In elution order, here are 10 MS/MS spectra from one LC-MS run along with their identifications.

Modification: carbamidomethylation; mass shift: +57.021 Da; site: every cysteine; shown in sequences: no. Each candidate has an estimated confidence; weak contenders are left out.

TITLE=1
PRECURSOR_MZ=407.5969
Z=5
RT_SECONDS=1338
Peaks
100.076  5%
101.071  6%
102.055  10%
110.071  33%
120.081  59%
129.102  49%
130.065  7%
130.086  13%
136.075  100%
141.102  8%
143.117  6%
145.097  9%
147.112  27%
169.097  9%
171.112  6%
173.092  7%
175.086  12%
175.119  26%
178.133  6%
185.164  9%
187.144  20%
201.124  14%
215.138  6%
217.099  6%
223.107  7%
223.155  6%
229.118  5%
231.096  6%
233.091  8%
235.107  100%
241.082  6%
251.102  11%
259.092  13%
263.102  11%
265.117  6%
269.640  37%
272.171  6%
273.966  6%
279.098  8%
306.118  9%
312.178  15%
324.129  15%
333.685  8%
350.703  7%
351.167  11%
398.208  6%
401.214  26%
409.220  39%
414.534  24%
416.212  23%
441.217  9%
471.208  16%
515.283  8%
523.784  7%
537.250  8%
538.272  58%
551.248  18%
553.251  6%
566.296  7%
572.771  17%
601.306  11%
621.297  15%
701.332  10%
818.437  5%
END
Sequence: KTDAVYDPAEYDKHPER
Conf.: secure
Bonds covered: 10 of 16
Annotated peaks:
* 175.119 = y1
* 401.214 = y3
* 538.272 = y4
* 269.640 = y4++
* 333.685 = y5++
* 537.250 = y8++
* 572.771 = y9++
* 621.297 = y10++
* 414.534 = y10+++
* 173.092 = b3++
* 416.212 = b4
* 515.283 = b5
* 102.055 = Imm-E
* 110.071 = Imm-H
* 136.075 = Imm-Y

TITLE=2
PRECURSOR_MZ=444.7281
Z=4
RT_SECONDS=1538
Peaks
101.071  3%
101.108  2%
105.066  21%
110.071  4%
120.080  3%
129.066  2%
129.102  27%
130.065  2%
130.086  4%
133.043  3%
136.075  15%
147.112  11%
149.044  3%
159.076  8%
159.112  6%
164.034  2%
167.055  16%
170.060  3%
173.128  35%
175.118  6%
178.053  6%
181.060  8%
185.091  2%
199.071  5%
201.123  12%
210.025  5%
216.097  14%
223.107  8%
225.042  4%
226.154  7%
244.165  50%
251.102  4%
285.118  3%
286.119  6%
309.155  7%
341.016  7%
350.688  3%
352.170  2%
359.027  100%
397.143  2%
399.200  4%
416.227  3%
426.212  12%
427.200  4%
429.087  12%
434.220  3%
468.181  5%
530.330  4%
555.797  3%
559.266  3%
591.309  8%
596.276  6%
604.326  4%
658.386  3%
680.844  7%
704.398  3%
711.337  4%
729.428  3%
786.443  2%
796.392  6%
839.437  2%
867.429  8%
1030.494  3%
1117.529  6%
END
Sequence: SQSLSYASLKAGSHDPK
Conf.: probable
Bonds covered: 7 of 16
Annotated peaks:
* 147.112 = y1
* 244.165 = y2
* 711.337 = y7
* 839.437 = y8
* 555.797 = y11++
* 680.844 = y13++
* 216.097 = b2
* 129.102 = y1-H2O
* 130.086 = y1-NH3
* 226.154 = y2-H2O
* 199.071 = b2-NH3
* 285.118 = b3-H2O
* 397.143 = int(GSHD)
* 101.071 = Imm-Q
* 101.108 = Imm-K
* 110.071 = Imm-H
* 136.075 = Imm-Y

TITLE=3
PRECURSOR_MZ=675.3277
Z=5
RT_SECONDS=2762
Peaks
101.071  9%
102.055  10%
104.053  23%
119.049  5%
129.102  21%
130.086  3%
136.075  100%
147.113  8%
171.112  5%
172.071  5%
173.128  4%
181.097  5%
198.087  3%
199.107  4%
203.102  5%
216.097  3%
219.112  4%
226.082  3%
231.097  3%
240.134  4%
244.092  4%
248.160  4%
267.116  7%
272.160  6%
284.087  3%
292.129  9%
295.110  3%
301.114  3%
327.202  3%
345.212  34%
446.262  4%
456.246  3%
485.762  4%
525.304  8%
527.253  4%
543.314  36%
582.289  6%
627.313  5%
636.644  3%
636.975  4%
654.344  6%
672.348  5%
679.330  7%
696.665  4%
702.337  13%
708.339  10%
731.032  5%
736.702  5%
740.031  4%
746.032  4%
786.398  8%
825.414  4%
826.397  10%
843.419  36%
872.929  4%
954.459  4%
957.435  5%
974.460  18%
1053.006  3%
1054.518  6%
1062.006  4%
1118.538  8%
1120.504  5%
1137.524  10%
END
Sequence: KEINEKIDGSENKCVYQSLYMGNEPTPTK
Conf.: secure
Bonds covered: 15 of 28
Annotated peaks:
* 147.113 = y1
* 248.160 = y2
* 345.212 = y3
* 446.262 = y4
* 543.314 = y5
* 272.160 = y5++
* 672.348 = y6
* 786.398 = y7
* 843.419 = y8
* 974.460 = y9
* 1137.524 = y10
* 485.762 = b8++
* 679.330 = b12++
* 872.929 = b15++
* 582.289 = b15+++
* 954.459 = b16++
* 636.644 = b16+++
* 1062.006 = b18++
* 708.339 = b18+++
* 1118.538 = b19++
* 746.032 = b19+++
* 129.102 = y1-H2O
* 130.086 = y1-NH3
* 327.202 = y3-H2O
* 525.304 = y5-H2O
* 654.344 = y6-H2O
* 825.414 = y8-H2O
* 826.397 = y8-NH3
* 957.435 = y9-NH3
* 1120.504 = y10-NH3
* 240.134 = b2-H2O
* 1053.006 = b18-H2O++
* 171.112 = int(PT-CO)
* 172.071 = int(GN)
* 181.097 = int(PT-H2O)
* 198.087 = int(QS-H2O)
* 199.107 = int(PT)
* 216.097 = int(QS)
* 226.082 = int(NE-H2O)
* 244.092 = int(NE)
* 267.116 = int(YM-CO)
* 292.129 = int(YQ)
* 295.110 = int(YM)
* 301.114 = int(GNE)
* 101.071 = Imm-Q
* 102.055 = Imm-E
* 104.053 = Imm-M
* 136.075 = Imm-Y
* 636.975 = b16+++ M+1

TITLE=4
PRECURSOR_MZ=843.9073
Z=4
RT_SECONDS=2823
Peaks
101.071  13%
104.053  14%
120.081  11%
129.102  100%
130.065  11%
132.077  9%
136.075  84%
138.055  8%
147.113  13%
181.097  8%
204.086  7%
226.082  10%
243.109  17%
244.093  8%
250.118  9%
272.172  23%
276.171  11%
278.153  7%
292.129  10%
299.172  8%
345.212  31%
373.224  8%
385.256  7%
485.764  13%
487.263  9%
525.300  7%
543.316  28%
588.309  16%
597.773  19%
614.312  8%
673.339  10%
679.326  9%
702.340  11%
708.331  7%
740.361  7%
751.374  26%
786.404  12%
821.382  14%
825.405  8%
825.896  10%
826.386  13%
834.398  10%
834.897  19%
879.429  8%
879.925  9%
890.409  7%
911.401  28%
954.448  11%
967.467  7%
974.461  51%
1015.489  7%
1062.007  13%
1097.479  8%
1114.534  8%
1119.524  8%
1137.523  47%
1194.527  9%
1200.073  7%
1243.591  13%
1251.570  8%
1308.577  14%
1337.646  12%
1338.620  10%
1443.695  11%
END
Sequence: KEINEKIDGSENKCVYQSLYMGNEPTPTK
Conf.: probable
Bonds covered: 12 of 28
Annotated peaks:
* 147.113 = y1
* 345.212 = y3
* 543.316 = y5
* 786.404 = y7
* 974.461 = y9
* 1137.523 = y10
* 1337.646 = y12
* 614.312 = b5
* 485.764 = b8++
* 679.326 = b12++
* 954.448 = b16++
* 1062.007 = b18++
* 708.331 = b18+++
* 1200.073 = b20++
* 129.102 = y1-H2O
* 525.300 = y5-H2O
* 825.405 = y8-H2O
* 826.386 = y8-NH3
* 1119.524 = y10-H2O
* 226.082 = int(NE-H2O)
* 244.093 = int(NE)
* 292.129 = int(YQ)
* 101.071 = Imm-Q
* 104.053 = Imm-M
* 136.075 = Imm-Y

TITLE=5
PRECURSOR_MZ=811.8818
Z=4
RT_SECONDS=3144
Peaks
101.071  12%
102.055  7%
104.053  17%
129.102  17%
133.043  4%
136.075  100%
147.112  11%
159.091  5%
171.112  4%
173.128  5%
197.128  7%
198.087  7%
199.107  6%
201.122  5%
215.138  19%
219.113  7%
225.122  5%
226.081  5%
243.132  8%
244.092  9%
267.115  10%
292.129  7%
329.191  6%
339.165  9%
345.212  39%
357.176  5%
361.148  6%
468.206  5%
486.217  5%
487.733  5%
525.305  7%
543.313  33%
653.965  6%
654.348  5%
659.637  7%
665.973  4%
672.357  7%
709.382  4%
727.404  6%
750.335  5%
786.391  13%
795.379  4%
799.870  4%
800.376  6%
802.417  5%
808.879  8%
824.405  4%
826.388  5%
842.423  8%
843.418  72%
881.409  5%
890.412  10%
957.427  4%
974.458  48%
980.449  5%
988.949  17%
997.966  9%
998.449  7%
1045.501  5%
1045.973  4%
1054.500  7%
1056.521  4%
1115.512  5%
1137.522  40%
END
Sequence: EINEKIDGSENKCVYQSLYMGNEPTPTK
Conf.: secure
Bonds covered: 16 of 27
Annotated peaks:
* 147.112 = y1
* 345.212 = y3
* 543.313 = y5
* 672.357 = y6
* 786.391 = y7
* 843.418 = y8
* 974.458 = y9
* 487.733 = y9++
* 1137.522 = y10
* 243.132 = b2
* 357.176 = b3
* 486.217 = b4
* 842.423 = b7
* 1115.512 = b10
* 808.879 = b14++
* 890.412 = b15++
* 997.966 = b17++
* 1054.500 = b18++
* 129.102 = y1-H2O
* 525.305 = y5-H2O
* 654.348 = y6-H2O
* 826.388 = y8-NH3
* 957.427 = y9-NH3
* 225.122 = b2-H2O
* 339.165 = b3-H2O
* 468.206 = b4-H2O
* 709.382 = b6-H2O
* 824.405 = b7-H2O
* 750.335 = b13-H2O++
* 799.870 = b14-H2O++
* 881.409 = b15-H2O++
* 988.949 = b17-H2O++
* 1045.501 = b18-H2O++
* 102.055 = a1
* 215.138 = a2
* 171.112 = int(PT-CO)
* 173.128 = int(SL-CO)
* 199.107 = int(PT)
* 201.122 = int(SL)
* 226.081 = int(NE-H2O)
* 244.092 = int(NE)
* 292.129 = int(YQ)
* 101.071 = Imm-Q
* 104.053 = Imm-M
* 133.043 = Imm-C(cam)
* 136.075 = Imm-Y
* 800.376 = b14-H2O++ M+1

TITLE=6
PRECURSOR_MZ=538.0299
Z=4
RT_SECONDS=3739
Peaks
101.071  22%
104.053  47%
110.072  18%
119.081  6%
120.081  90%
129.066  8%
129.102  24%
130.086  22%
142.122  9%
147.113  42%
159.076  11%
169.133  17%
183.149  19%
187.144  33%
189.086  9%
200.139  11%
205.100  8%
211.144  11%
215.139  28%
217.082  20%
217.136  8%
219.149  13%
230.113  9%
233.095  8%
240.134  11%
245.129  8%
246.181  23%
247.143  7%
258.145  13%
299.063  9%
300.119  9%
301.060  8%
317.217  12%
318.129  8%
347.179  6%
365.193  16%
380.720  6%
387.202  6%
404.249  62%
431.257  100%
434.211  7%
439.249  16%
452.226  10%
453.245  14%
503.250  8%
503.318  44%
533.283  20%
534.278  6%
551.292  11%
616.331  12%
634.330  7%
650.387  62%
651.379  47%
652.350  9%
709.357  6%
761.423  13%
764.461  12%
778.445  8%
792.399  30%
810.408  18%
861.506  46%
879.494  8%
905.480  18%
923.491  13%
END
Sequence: NLHSVTGTLMTDTQFVSAVK
Conf.: secure
Bonds covered: 14 of 19
Annotated peaks:
* 147.113 = y1
* 246.181 = y2
* 317.217 = y3
* 404.249 = y4
* 503.318 = y5
* 650.387 = y6
* 778.445 = y7
* 879.494 = y8
* 365.193 = b3
* 452.226 = b4
* 551.292 = b5
* 709.357 = b7
* 810.408 = b8
* 923.491 = b9
* 129.102 = y1-H2O
* 130.086 = y1-NH3
* 761.423 = y7-NH3
* 380.720 = y7-H2O++
* 347.179 = b3-H2O
* 434.211 = b4-H2O
* 533.283 = b5-H2O
* 634.330 = b6-H2O
* 792.399 = b8-H2O
* 905.480 = b9-H2O
* 453.245 = b9-H2O++
* 200.139 = a2
* 159.076 = int(TG)
* 187.144 = int(TL-CO)
* 189.086 = int(TD-CO)
* 205.100 = int(MT-CO)
* 215.139 = int(TL)
* 217.082 = int(TD)
* 219.149 = int(FV-CO)
* 230.113 = int(TQ)
* 233.095 = int(MT)
* 240.134 = int(VTG-H2O)
* 247.143 = int(FV)
* 258.145 = int(VTG)
* 300.119 = int(TDT-H2O)
* 318.129 = int(TDT)
* 101.071 = Imm-Q
* 104.053 = Imm-M
* 110.072 = Imm-H
* 120.081 = Imm-F

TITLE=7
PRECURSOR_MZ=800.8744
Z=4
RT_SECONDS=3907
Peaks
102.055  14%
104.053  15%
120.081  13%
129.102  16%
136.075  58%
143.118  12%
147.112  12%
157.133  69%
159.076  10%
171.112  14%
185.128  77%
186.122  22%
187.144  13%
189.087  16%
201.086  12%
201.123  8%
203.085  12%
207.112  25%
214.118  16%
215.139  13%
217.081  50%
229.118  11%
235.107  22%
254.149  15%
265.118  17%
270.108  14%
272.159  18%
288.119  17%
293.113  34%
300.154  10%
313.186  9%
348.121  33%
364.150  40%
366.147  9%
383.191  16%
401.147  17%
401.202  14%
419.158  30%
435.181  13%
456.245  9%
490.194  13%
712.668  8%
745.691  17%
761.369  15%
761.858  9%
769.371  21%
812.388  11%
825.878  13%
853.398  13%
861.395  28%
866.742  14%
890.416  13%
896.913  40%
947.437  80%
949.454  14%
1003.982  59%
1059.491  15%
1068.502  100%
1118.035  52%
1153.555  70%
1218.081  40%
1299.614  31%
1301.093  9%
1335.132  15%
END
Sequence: IASEMAYEAVELTAAEMRGTGEESREGGQK
Conf.: secure
Bonds covered: 15 of 29
Annotated peaks:
* 147.112 = y1
* 825.878 = y15++
* 861.395 = y16++
* 896.913 = y17++
* 947.437 = y18++
* 1003.982 = y19++
* 1068.502 = y20++
* 712.668 = y20+++
* 1118.035 = y21++
* 745.691 = y21+++
* 1153.555 = y22++
* 769.371 = y22+++
* 1218.081 = y23++
* 812.388 = y23+++
* 1299.614 = y24++
* 866.742 = y24+++
* 1335.132 = y25++
* 185.128 = b2
* 272.159 = b3
* 401.202 = b4
* 129.102 = y1-H2O
* 254.149 = b3-H2O
* 383.191 = b4-H2O
* 157.133 = a2
* 143.118 = int(AV-CO)
* 159.076 = int(AS)
* 171.112 = int(AV)
* 187.144 = int(LT-CO)
* 189.087 = int(SE-CO)
* 201.086 = int(EA)
* 201.123 = int(VE-CO)
* 203.085 = int(MA)
* 207.112 = int(AY-CO)
* 215.139 = int(LT)
* 217.081 = int(SE)
* 229.118 = int(VE)
* 235.107 = int(AY)
* 265.118 = int(YE-CO)
* 270.108 = int(ASE-H2O)
* 288.119 = int(ASE)
* 293.113 = int(YE)
* 300.154 = int(EAV)
* 348.121 = int(SEM)
* 364.150 = int(AYE)
* 366.147 = int(MAY)
* 419.158 = int(ASEM)
* 102.055 = Imm-E
* 104.053 = Imm-M
* 136.075 = Imm-Y

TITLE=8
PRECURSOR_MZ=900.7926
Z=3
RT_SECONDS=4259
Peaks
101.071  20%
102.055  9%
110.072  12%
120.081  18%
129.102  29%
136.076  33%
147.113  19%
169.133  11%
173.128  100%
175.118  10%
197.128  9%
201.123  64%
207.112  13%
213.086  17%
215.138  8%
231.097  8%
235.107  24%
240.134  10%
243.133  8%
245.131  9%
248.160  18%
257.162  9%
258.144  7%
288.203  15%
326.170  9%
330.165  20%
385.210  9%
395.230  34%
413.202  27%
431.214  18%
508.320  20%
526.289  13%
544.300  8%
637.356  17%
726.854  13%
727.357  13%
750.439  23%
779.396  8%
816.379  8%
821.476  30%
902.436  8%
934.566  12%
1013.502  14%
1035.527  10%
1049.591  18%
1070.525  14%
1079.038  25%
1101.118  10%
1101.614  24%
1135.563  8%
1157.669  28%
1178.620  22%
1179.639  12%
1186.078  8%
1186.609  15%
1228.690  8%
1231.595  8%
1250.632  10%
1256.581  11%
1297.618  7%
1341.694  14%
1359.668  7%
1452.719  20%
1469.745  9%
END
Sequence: SLETLSSEQKQQYEDLALEIFTK
Conf.: secure
Bonds covered: 17 of 22
Annotated peaks:
* 147.113 = y1
* 248.160 = y2
* 395.230 = y3
* 508.320 = y4
* 637.356 = y5
* 750.439 = y6
* 821.476 = y7
* 934.566 = y8
* 1049.591 = y9
* 1178.620 = y10
* 1341.694 = y11
* 1469.745 = y12
* 1035.527 = y17++
* 1079.038 = y18++
* 1135.563 = y19++
* 1250.632 = y21++
* 201.123 = b2
* 330.165 = b3
* 431.214 = b4
* 544.300 = b5
* 1231.595 = b11
* 1359.668 = b12
* 129.102 = y1-H2O
* 1452.719 = y12-NH3
* 726.854 = y12-NH3++
* 1070.525 = y18-NH3++
* 413.202 = b4-H2O
* 526.289 = b5-H2O
* 173.128 = a2
* 197.128 = int(TL-H2O)
* 213.086 = int(ET-H2O)
* 215.138 = int(TL)
* 231.097 = int(ET)
* 243.133 = int(LE)
* 257.162 = int(QK)
* 101.071 = Imm-Q
* 102.055 = Imm-E
* 120.081 = Imm-F
* 136.076 = Imm-Y
* 727.357 = y12-NH3++ M+1

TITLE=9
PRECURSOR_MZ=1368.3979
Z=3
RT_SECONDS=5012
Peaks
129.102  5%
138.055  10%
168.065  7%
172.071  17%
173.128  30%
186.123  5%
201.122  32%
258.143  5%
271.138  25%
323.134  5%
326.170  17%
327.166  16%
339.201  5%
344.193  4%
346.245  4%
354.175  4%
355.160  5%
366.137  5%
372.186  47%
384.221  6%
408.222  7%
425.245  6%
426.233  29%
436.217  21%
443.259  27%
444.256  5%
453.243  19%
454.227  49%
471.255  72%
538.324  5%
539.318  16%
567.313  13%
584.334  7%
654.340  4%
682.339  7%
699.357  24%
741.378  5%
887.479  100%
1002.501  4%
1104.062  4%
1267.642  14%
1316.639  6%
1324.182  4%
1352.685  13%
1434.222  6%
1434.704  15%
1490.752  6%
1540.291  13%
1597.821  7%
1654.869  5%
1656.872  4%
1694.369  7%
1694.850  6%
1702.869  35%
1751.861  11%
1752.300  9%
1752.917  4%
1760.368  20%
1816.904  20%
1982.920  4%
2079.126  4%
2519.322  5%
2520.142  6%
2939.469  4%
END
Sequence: SLGNVIDPLDVIYGISLQGLHNQLLNSNLDPSEVEKAK
Conf.: probable
Bonds covered: 18 of 37
Annotated peaks:
* 346.245 = y3
* 887.479 = y8
* 1002.501 = y9
* 1316.639 = y12
* 1267.642 = y23++
* 1324.182 = y24++
* 1352.685 = y25++
* 1434.222 = y26++
* 1490.752 = y27++
* 1540.291 = y28++
* 1597.821 = y29++
* 1702.869 = y31++
* 201.122 = b2
* 258.143 = b3
* 372.186 = b4
* 471.255 = b5
* 584.334 = b6
* 699.357 = b7
* 1656.872 = b16
* 129.102 = y1-H2O
* 1694.369 = y31-NH3++
* 1751.861 = y32-NH3++
* 354.175 = b4-H2O
* 355.160 = b4-NH3
* 453.243 = b5-H2O
* 454.227 = b5-NH3
* 567.313 = b6-NH3
* 682.339 = b7-NH3
* 1752.917 = b17-NH3
* 173.128 = a2
* 443.259 = a5
* 172.071 = int(GN)
* 271.138 = int(GNV)
* 326.170 = int(IDP)
* 384.221 = int(LGNV)

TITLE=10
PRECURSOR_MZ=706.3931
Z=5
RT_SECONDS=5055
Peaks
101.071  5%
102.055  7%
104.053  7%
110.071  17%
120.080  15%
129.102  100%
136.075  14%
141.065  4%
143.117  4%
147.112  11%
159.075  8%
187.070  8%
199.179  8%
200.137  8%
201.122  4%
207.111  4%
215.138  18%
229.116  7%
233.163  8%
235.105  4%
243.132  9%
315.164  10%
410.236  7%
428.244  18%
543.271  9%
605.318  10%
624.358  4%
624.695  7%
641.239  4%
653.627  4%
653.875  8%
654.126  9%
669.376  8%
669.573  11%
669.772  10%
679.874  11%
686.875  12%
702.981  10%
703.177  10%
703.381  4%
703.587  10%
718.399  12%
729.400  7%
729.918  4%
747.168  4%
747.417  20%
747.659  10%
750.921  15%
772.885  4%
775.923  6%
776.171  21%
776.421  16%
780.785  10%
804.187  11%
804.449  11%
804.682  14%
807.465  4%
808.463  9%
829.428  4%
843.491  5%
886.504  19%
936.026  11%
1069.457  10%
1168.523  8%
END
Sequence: GEKIN(deam)ASTDSLAKDLIVSALKLIQYHLTQQTK
Conf.: probable
Bonds covered: 14 of 31
Annotated peaks:
* 147.112 = y1
* 605.318 = y5
* 718.399 = y6
* 686.875 = y11++
* 750.921 = y12++
* 807.465 = y13++
* 886.504 = y15++
* 936.026 = y16++
* 624.358 = y16+++
* 780.785 = y20+++
* 187.070 = b2
* 315.164 = b3
* 428.244 = b4
* 543.271 = b5
* 772.885 = b15++
* 829.428 = b16++
* 129.102 = y1-H2O
* 410.236 = b4-H2O
* 159.075 = a2
* 702.981 = p-NH3^5
* 101.071 = Imm-Q
* 102.055 = Imm-E
* 110.071 = Imm-H
* 136.075 = Imm-Y
* 624.695 = y16+++ M+1
* 703.177 = p-NH3^5 M+1
* 703.381 = p-NH3^5 M+2
* 703.587 = p-NH3^5 M+3

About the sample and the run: The biological source of the sample is Homo sapiens. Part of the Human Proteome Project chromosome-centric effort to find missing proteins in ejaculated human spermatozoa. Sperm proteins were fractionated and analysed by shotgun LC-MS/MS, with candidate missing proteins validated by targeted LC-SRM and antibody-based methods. Sample conditions: material: ejaculated spermatozoa. Enzymatic digestion was performed using trypsin. MS2 fragmentation method: HCD.